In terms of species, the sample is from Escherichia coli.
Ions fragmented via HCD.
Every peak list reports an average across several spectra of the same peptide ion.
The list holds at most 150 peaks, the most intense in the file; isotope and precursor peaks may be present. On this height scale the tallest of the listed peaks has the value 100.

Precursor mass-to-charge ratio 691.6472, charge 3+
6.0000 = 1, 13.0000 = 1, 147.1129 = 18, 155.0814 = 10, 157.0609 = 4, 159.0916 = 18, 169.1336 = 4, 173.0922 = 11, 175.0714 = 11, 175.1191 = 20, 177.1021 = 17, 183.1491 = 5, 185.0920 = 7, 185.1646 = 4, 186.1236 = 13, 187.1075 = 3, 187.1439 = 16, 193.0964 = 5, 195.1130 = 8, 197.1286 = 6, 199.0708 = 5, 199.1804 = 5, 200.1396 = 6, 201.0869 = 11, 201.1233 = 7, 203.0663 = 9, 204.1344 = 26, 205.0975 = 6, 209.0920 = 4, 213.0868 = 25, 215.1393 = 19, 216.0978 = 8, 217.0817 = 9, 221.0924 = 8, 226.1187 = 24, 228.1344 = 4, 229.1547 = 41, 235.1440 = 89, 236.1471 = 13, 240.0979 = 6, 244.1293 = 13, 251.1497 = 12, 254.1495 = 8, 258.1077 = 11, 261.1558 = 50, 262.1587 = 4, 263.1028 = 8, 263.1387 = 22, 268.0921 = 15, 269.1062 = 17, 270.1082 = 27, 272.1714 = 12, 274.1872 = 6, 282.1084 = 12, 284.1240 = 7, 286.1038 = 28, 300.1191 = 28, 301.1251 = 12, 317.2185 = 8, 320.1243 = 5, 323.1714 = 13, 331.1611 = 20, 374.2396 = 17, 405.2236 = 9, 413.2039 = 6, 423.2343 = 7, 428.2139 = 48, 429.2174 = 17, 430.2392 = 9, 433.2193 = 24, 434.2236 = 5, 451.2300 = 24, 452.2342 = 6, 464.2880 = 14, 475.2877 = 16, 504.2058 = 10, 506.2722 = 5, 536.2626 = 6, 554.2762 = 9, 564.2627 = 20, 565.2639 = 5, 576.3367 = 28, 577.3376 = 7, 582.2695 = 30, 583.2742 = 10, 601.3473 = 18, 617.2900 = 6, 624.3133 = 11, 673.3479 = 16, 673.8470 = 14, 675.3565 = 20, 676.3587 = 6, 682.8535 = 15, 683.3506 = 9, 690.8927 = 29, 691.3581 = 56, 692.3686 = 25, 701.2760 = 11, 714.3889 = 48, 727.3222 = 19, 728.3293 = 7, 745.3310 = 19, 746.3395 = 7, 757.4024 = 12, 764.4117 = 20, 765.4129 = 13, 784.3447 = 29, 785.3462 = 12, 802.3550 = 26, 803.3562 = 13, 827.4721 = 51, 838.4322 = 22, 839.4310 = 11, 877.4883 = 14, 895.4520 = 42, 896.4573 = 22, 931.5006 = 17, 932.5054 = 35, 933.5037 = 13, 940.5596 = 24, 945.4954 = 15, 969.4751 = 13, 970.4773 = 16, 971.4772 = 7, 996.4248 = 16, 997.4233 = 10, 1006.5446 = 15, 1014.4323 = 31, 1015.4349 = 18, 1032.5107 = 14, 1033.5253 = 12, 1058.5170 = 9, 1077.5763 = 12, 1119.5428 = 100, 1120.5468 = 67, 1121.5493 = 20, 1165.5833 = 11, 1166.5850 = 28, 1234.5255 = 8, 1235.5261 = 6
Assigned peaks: 147.1129 = y1 | 201.0869 = b2 | 451.2300 = b4 | 226.1187 = b4^2 | 582.2695 = b5 | 745.3310 = b6 | 802.3550 = b7 | 1014.4323 = b9 | 1234.5255 = b11 | 244.1293 = y2-18 | 433.2193 = b4-18 | 564.2627 = b5-18 | 727.3222 = b6-18 | 784.3447 = b7-18 | 996.4248 = b9-18 | 173.0922 = a2 | 423.2343 = a4 | 554.2762 = a5 | 434.2236 = b4-18 M+1 | 452.2342 = b4 M+1 | 565.2639 = b5-18 M+1 | 583.2742 = b5 M+1 | 728.3293 = b6-18 M+1 | 746.3395 = b6 M+1 | 785.3462 = b7-18 M+1 | 803.3562 = b7 M+1 | 997.4233 = b9-18 M+1 | 1015.4349 = b9 M+1 | 1235.5261 = b11 M+1
Likeliest peptide: EAIHMYGPDYGFDTTIN[Deamidated]K
P(correct): 0.90
Close rivals: none close
Mods: deamidation on N17; Monoisotopic mass: 2071.9197 Da; Share of listed intensity explained: 19%; Protein's organism: Escherichia coli; Order taken from the database: E1-A2, I3-H4, P8-D9, Y10-G11, F12-N17